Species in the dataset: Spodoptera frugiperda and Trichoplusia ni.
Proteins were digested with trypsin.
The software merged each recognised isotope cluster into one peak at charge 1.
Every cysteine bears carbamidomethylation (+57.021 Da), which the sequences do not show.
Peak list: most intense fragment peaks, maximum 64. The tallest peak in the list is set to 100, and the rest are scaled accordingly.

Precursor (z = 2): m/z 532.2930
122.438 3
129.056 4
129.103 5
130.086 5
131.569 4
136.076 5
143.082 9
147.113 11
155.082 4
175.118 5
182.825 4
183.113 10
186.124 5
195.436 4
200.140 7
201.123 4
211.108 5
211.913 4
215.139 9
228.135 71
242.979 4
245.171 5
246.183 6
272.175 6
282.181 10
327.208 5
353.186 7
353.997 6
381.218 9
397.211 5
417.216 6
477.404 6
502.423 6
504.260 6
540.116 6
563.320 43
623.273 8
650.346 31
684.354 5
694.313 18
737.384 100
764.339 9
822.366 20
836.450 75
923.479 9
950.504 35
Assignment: LNVSSPGYVK
Confidence in the match: 99%
Modifications: none
Formula: C48H78N12O15
Calculated monoisotopic mass: 1062.5710 Da
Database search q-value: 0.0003
From protein: Ribonuclease H1 (LOC113492827, A0A7E5VDF6)
Residues: 124-133
Protein's organism: Trichoplusia ni
Assignments:
129.103	y1-H2O
130.086	y1-NH3
136.076	imm(Y)
147.113	y1
155.082	int. PG
200.140	a2
211.108	b2-NH3
228.135	b2
246.183	y2
327.208	b3
397.211	b4-NH3
417.216	int. PGYV
563.320	y5
650.346	y6
737.384	y7
836.450	y8
950.504	y9